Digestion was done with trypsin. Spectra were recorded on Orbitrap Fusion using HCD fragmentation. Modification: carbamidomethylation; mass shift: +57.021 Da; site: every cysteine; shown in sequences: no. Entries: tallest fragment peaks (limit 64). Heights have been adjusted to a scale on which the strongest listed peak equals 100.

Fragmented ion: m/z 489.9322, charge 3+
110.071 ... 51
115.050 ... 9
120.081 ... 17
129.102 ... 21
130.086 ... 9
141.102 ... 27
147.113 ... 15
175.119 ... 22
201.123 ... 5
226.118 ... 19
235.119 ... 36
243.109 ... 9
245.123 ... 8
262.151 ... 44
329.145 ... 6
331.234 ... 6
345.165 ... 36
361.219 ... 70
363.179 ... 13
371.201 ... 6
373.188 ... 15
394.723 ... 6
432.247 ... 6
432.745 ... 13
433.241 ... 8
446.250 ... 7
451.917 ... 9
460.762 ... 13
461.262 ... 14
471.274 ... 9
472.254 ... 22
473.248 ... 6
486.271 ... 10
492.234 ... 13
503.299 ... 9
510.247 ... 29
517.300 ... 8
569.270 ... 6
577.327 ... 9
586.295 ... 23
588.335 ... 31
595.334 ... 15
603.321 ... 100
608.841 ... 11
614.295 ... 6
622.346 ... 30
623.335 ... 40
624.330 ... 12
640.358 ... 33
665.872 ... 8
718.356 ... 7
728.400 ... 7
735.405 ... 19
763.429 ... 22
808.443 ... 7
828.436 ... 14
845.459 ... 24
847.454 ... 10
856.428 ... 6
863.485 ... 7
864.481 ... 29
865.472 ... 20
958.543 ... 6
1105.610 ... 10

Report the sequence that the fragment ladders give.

Precursor (3+) at m/z 489.9322: neutral mass 1466.775 Da.

y ladder from the C-terminus, baseline water + proton = 19.018:
y1 175.119: +156.101 = R
y2 262.151: +87.032 = S
y3 361.219: +99.068 = V
y5 603.321: +242.102 = possibly N + Q
y? 845.459: +242.138 = possibly E + L/I, or K + N
y? 958.543: +113.084 = L/I
y? 1105.610: +147.067 = F
How far from the last y ion to MH+? 362.17 = an unread stretch

b fragments, read from the N-terminus, starting with one proton (1.007):
b2 235.119: +234.112 = possibly A + Y, or F + S, or H + P
b3 363.179: +128.060 = Q
b4 510.247: +147.068 = F
b5 623.335: +113.088 = L/I
b? 865.472: +242.137 = possibly E + L/I, or K + N

Reading, N- to C-terminus: (234.112 Da)QFL(242.137 Da)(242.102 Da)VSR (unresolved stretches are given as masses). L stands for leucine or isoleucine, which have the same mass.

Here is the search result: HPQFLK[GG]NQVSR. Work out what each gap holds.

The gap of 234.112 is HP, calculated 234.112.
The gap of 242.137 is K[GG], calculated 242.138.
The gap of 242.102 is NQ, calculated 242.102.
Total: 1466.774 Da calculated, 1466.775 Da from the precursor.

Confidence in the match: almost certain
Peak assignments: 110.071 = immonium H, 120.081 = immonium F, 175.119 = y1, 226.118 = int PQ, 235.119 = b2, 243.109 = int NQ, 245.123 = y2-NH3, 262.151 = y2, 345.165 = b3-H2O, 361.219 = y3, 363.179 = b3, 373.188 = int PQF, 433.241 = b6(2+), 472.254 = y4-NH3, 486.271 = int PQFL, 492.234 = b4-H2O, 503.299 = int FLK[GG], 510.247 = b4, 586.295 = y5-NH3, 595.334 = a5, 603.321 = y5, 623.335 = b5, 665.872 = y10(2+), 828.436 = y6-NH3, 845.459 = y6, 847.454 = b6-H2O, 865.472 = b6, 958.543 = y7, 1105.610 = y8